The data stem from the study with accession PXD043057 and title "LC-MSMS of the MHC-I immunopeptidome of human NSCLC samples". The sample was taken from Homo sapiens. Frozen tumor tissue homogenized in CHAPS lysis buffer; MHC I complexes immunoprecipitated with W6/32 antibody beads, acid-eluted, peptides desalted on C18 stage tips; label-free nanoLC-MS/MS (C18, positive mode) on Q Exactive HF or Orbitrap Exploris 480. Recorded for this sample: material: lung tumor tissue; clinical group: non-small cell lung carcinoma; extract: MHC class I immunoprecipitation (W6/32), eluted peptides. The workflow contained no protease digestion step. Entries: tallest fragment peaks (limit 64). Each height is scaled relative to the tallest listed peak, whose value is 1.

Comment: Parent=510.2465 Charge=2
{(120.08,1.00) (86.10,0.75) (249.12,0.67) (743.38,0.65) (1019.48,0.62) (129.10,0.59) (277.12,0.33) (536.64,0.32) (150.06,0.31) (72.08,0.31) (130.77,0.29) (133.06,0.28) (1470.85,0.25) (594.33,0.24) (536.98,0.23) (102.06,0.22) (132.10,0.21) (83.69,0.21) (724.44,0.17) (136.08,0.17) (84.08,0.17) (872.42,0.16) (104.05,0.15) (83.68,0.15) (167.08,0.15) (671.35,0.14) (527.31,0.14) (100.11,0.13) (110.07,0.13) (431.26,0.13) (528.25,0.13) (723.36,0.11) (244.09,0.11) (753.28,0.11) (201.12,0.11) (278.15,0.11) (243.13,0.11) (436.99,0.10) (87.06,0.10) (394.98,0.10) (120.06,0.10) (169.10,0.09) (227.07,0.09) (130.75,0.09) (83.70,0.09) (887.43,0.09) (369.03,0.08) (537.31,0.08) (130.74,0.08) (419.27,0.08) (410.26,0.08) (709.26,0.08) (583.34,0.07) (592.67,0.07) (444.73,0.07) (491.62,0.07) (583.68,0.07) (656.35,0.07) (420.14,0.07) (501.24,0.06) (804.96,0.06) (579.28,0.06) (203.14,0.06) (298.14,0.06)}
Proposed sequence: FESKSYKM, probability 99%
Mods: none; Molecular formula: C46H70N10O14S; Calculated monoisotopic mass: 1018.4794 Da; Backbone bonds with an ion: 7 of 7; From protein: Fibrinogen alpha chain (FGA, P02671); Neutral mass: 1018.478 Da; Residues whose order the peaks leave open: none
Annotation:
150.06 y1 +M
278.15 y2 +K
528.25 y4 +SY
656.35 y5 +K
743.38 y6 +S
872.42 y7 +E
277.12 b2 +FE
579.28 b5 +SKS
249.12 a2
501.24 prec-H2O 2+
1019.48 prec
84.08 K-NH3 immonium
102.06 E immonium
104.05 M immonium
120.08 F immonium
136.08 Y immonium